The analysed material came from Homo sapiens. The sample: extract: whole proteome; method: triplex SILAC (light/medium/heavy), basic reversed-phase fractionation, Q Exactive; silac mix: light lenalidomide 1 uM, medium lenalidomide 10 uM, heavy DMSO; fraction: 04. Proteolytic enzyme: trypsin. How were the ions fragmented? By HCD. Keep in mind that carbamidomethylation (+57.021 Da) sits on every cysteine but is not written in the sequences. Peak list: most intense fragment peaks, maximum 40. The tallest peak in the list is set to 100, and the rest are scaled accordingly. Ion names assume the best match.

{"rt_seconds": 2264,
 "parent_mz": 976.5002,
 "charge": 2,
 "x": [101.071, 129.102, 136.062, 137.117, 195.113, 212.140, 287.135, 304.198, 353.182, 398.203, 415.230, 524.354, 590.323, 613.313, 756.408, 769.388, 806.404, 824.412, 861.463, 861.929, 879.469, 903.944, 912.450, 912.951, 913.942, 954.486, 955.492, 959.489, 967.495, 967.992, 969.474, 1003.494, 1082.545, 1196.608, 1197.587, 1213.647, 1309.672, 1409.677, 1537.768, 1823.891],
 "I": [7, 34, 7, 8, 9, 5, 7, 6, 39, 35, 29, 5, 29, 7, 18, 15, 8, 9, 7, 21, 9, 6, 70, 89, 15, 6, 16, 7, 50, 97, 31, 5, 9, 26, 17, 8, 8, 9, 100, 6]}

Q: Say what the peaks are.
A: 590.323 (y5), 806.404 (y7 +TD), 969.474 (y8 +Y), 1082.545 (y9 +L), 1309.672 (y11 +IN), 1537.768 (y13 +PM), 769.388 (y13++), 861.929 (y15++ +GQ), 1823.891 (y16 +T), 912.450 (y16++), 415.230 (b4), 756.408 (b7 +PMI), 824.412 (b14++), 129.102 (y1-H2O), 903.944 (y16-NH3++), 212.140 (b2-H2O), 398.203 (b4-NH3), 967.495 (precursor-H2O++), 967.992 (precursor-NH3++), 287.135 (TGQ internal), 101.071 (Imm-Q), 912.951 (y16++ isotope)

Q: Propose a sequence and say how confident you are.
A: KTGQPMINLYTDRETGK
P(correct): 99%

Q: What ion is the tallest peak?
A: The ion at m/z 1537.768 is y13, corresponding to the last 13 residues (PMINLYTDRETGK), charge 1+.

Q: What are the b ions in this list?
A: b4, b7 and b14.

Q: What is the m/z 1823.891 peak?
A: m/z 1823.891: y16, the last 16 residues (TGQPMINLYTDRETGK), charge 1+.

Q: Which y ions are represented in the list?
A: y5, y7, y8, y9, y11, y13, y15 and y16.